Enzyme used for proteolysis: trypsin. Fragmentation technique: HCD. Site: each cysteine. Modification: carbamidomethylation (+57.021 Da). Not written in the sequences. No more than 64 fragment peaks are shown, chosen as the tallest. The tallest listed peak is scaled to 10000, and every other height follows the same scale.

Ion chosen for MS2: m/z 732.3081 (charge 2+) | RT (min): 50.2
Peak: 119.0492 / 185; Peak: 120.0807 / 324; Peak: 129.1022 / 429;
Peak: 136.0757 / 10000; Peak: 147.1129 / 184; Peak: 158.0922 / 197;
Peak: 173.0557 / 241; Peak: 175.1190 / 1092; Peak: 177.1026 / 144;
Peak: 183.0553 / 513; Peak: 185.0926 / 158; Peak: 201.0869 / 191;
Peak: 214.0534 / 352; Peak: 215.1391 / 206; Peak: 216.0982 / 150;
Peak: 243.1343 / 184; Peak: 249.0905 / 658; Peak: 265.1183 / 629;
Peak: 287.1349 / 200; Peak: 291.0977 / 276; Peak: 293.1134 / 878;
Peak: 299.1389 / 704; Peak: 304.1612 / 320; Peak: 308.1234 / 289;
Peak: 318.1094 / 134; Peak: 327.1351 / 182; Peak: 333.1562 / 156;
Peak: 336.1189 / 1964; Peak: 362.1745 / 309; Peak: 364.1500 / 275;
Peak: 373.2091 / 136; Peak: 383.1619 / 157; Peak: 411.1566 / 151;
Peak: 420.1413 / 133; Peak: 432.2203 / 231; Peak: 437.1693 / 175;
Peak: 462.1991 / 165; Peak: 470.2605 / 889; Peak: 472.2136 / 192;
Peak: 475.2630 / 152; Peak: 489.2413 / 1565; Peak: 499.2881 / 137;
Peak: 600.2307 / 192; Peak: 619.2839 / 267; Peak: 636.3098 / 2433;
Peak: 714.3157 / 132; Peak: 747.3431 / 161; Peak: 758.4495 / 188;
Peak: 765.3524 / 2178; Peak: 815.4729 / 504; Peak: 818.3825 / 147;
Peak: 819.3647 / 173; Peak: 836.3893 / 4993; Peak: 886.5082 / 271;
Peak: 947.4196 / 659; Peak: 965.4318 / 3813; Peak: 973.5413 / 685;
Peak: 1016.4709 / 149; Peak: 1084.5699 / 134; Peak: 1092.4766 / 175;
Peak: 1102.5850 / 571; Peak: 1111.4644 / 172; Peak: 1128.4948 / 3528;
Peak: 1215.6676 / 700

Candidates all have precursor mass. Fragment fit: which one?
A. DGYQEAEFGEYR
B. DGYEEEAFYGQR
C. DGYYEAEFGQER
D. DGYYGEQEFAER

C, which is DGYYEAEFGQER. The b and y ions that match come to 4 for A, 4 for B, 11 for C and 6 for D.

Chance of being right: 99%
Assigned peaks:
136.08 → imm Y
836.39 → y7
965.43 → y8
1128.49 → y9
636.31 → y5
765.35 → y6
336.12 → b3
489.24 → y4
175.12 → y1
293.11 → internal YE
299.14 → internal YY-CO
947.42 → y8-H2O
265.12 → internal YE-CO
120.08 → imm F
304.16 → y2
308.12 → a3
364.15 → internal YEA
619.28 → y5-NH3
173.06 → b2
432.22 → y3
287.13 → y2-NH3
158.09 → y1-NH3
472.21 → y4-NH3
201.09 → internal EA
327.14 → internal YY
819.36 → y7-NH3
1111.46 → y9-NH3
462.20 → internal EFGQ
747.34 → y6-H2O
333.16 → internal FGQ
818.38 → y7-H2O
318.11 → b3-H2O